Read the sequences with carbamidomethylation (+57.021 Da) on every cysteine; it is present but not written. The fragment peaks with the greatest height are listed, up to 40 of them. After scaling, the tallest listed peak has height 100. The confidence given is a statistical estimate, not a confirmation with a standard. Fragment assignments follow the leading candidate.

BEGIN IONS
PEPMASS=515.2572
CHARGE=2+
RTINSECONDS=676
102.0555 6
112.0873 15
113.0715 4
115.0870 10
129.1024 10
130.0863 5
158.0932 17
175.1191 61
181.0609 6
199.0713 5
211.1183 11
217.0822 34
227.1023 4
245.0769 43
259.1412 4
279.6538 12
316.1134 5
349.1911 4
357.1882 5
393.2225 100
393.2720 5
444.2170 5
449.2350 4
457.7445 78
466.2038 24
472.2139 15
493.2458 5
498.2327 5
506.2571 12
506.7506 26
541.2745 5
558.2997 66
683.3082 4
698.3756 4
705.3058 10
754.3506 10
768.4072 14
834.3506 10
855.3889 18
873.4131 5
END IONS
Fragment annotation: 175.12 = y(1) +R, 558.30 = y(5), 279.65 = y(5) 2+, 393.22 = y(7) 2+ +AR, 457.74 = y(8) 2+ +E, 245.08 = b(2) +DE, 316.11 = b(3) +A, 472.21 = b(4) +R, 683.31 = b(6) +PN, 754.35 = b(7) +A, 855.39 = b(8) +T, 158.09 = y(1)-NH3, 259.14 = y(2)-NH3, 444.22 = y(4)-NH3, 541.27 = y(5)-NH3, 349.19 = y(6)-NH3 2+, 768.41 = y(7)-NH3, 449.24 = y(8)-NH3 2+, 217.08 = a(2), 506.26 = p-H2O 2+, 357.19 = int. EAR, 102.06 = immonium E, 112.09 = immonium R-NH3
Proposed peptides: {"DEARPNATR": 0.99}
Elemental formula: C40H68N16O16; Bonds covered: 7 of 8; Precursor neutral mass: 1028.500 Da; Cleavage: one end was not made by the enzyme; Residues whose order the peaks leave open: P5-N6

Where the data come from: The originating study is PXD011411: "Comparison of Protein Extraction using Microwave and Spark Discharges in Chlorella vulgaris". Biological source: Chlorella vulgaris. The study compares protein extraction from the green alga Chlorella vulgaris by classical microwave treatment and by a self-developed spark discharge (plasma), and looks at protein modifications to judge which method is gentler. Proteins were recovered from the supernatant and the pellet, processed either directly after treatment or after 2 h incubation on ice. The proteins were cleaved with trypsin. Which instrument and fragmentation? Q Exactive and HCD.